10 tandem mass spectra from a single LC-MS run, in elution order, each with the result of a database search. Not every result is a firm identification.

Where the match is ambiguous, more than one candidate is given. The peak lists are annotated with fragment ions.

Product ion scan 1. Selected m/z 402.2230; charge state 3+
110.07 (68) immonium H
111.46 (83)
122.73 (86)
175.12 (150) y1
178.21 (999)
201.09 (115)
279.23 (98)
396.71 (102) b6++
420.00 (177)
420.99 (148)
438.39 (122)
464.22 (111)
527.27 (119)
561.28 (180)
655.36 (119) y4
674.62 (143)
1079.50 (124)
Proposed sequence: VAELHK[GG]THR
Match confidence: very likely, 90%
Taxon: Homo sapiens

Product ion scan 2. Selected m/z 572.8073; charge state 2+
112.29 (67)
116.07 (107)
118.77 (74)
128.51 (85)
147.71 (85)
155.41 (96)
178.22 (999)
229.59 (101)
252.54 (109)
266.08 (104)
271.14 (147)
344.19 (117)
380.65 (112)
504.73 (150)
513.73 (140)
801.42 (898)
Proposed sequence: unidentified

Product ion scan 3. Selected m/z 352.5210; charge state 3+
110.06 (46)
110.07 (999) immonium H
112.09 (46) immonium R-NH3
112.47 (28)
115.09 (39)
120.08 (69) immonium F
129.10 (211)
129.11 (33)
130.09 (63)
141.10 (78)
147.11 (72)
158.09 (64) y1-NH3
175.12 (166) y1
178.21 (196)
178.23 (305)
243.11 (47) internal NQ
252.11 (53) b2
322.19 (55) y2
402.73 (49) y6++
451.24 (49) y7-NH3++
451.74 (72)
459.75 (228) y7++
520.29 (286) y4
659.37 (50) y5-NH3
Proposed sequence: HNQRPTFR
Match confidence: very likely, 90%
Taxon: Homo sapiens

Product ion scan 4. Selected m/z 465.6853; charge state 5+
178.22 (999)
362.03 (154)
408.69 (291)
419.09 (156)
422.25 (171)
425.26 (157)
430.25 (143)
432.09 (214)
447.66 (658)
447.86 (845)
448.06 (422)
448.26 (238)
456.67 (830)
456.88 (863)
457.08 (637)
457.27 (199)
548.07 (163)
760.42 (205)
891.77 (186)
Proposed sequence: none found

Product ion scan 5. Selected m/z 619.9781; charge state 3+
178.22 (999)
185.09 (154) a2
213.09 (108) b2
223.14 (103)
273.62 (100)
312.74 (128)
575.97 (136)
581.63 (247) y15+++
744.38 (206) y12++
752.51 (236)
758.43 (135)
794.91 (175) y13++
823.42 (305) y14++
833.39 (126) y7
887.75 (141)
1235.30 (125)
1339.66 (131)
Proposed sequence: DPGTVANKK[GG]EEEDLAK
Match confidence: toss-up, 45%
Other possibilities: DPGTVANK[GG]KEEEDLAK (toss-up, 45%)
Localization is not certain.
Taxon: Homo sapiens

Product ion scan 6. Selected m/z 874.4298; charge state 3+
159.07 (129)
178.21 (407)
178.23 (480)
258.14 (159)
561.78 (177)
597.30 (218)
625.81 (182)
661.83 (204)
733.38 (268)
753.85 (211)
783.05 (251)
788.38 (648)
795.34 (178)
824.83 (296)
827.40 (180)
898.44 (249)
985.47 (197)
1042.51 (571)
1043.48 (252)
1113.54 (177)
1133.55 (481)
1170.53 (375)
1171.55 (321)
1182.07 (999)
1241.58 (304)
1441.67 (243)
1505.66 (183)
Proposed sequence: unassigned

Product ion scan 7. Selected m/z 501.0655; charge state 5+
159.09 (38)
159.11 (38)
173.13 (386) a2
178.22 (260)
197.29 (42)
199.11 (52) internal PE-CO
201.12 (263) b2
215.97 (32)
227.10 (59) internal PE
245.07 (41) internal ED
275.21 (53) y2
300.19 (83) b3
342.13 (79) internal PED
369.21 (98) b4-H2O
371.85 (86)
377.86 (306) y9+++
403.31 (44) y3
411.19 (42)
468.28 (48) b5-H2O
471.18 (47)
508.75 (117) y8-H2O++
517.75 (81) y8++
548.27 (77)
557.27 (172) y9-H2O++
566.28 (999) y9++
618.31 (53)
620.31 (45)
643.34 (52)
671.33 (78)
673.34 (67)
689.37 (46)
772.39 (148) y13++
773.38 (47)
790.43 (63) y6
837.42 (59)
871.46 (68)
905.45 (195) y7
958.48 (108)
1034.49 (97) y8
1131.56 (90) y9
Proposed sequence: SLVSVTK[GG]EGLELPEDEEEKKK
Match confidence: very likely, 90%

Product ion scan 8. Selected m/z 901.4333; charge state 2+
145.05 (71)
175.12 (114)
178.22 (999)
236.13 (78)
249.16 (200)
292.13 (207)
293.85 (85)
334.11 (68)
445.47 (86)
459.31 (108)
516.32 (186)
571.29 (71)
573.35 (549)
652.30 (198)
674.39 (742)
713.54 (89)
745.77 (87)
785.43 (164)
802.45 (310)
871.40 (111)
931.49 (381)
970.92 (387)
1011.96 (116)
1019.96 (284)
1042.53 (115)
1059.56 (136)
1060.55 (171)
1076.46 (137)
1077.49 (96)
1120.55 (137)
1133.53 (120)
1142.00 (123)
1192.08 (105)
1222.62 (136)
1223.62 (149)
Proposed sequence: no confident match

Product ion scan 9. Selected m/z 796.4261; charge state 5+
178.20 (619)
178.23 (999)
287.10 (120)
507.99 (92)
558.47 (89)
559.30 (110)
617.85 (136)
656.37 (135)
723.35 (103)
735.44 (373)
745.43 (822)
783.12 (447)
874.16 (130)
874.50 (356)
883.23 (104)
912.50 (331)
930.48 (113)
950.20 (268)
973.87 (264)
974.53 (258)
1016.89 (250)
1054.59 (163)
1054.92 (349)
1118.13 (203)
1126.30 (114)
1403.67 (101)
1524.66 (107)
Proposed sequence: no reliable match

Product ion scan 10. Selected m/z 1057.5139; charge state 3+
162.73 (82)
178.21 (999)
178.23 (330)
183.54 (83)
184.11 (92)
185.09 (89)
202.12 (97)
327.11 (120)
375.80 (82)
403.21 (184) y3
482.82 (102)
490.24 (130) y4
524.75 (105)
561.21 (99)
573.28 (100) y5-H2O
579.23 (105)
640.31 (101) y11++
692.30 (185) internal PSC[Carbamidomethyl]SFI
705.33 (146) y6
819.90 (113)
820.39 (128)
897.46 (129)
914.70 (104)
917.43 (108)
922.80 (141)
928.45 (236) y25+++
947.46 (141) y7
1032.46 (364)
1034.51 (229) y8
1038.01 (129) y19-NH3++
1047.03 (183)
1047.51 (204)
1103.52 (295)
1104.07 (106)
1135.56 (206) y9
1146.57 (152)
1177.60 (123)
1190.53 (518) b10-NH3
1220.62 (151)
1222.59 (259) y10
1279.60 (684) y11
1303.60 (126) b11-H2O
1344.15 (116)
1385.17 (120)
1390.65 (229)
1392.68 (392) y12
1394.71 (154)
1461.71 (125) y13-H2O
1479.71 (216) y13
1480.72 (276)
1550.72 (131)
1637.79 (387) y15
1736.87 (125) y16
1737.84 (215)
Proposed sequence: [Gln->pyro-Glu]-QLYPSC[Carbamidomethyl]SFIQNLVSASLGSTSK[GG]NTSPMR
Match confidence: very likely, 90%
Taxon: Homo sapiens

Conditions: The specimen is from Homo sapiens. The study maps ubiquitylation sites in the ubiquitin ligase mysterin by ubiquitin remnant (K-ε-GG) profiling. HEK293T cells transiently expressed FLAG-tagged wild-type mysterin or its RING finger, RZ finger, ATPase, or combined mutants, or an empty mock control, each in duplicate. Conditions of this sample: strain: HEK293T; material: cells; genotype: mysterin ATPase mutant (K2426A/K2775A) overexpression; extract: K-ε-GG ubiquitin remnant peptide enrichment. Digestion: trypsin. For these measurements the instrument was Orbitrap Fusion Lumos and fragmentation was done by HCD.